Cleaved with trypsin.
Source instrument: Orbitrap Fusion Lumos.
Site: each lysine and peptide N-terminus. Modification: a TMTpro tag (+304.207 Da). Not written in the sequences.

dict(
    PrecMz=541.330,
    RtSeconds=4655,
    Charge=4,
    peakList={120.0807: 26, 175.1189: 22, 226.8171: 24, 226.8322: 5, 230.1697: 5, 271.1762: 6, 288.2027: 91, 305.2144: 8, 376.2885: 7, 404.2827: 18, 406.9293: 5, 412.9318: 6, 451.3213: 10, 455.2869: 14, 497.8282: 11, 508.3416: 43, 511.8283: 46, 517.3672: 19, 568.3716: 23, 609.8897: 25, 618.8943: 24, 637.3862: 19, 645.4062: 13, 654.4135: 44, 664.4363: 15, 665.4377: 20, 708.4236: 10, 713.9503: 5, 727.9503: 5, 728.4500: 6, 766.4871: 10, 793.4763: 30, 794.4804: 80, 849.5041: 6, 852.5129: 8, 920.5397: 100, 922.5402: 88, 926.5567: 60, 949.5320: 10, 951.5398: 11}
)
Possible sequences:
- DKGLLTAFAEGK: confident
Mods: only the fixed ones | Elemental formula: C80[13C]21H167N17[15N]6O27 | Bond coverage: 9 of 11 | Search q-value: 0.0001 | Residues the ladder does not order: D1-G3
Explained peaks: 511.8283 = b4(2+), 654.4135 = b7(2+), 508.3416 = y2, 120.0807 = F immonium, 609.8897 = b6-H2O(2+), 618.8943 = b6(2+), 568.3716 = b5(2+), 637.3862 = y3, 455.2869 = b3(2+), 645.4062 = b7-H2O(2+), 708.4236 = y4, 451.3213 = y1, 305.2144 = cleaved tag, 728.4500 = b8(2+)+i, 727.9503 = b8(2+)